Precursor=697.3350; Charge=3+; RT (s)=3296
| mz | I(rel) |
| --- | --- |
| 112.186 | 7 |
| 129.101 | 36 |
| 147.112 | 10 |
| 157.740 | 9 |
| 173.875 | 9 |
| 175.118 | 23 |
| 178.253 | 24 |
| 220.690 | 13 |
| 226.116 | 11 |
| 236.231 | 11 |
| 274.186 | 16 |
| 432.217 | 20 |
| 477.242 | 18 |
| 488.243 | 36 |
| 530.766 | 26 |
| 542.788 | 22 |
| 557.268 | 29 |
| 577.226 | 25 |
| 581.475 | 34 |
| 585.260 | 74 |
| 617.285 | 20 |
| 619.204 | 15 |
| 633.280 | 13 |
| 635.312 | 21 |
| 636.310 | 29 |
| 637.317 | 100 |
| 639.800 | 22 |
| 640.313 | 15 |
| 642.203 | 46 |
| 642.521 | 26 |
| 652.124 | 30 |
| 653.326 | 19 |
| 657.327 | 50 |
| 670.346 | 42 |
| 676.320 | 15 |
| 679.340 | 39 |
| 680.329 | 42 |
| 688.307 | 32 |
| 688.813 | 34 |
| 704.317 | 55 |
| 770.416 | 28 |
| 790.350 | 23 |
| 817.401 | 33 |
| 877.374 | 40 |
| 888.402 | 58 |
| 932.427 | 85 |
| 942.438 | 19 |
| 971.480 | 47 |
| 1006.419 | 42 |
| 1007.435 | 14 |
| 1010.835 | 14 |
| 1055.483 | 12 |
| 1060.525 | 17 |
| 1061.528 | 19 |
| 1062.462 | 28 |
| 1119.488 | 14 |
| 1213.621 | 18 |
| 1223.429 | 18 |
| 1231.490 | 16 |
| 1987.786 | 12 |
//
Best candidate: RSSTPQISNIESTGSGGM[+15.9949]HK
Chance of being right: 0.90
PTMs: oxidation on M18
Theoretical neutral mass: 2088.9858 Da
Error: -1.3 ppm
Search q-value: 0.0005
Neutral mass: 2088.983 Da
Residues whose order the peaks leave open: R1-T4, P5-Q6, T13-H19
Peak assignments: {"y1-18": 129.101, "y1": 147.112, "b4": 432.217, "b9-18^2+": 477.242, "b10^2+": 542.788, "y12^2+": 617.285, "b6-17": 640.313, "b6": 657.327, "b7": 770.416, "y8": 790.350, "y9": 877.374, "b9": 971.480, "y10": 1006.419, "y11": 1119.488, "b11": 1213.621}

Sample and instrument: Sample conditions: organism: Saccharomyces cerevisiae. Digestion of the proteins employed trypsin. Tandem mass spectra were obtained by HCD.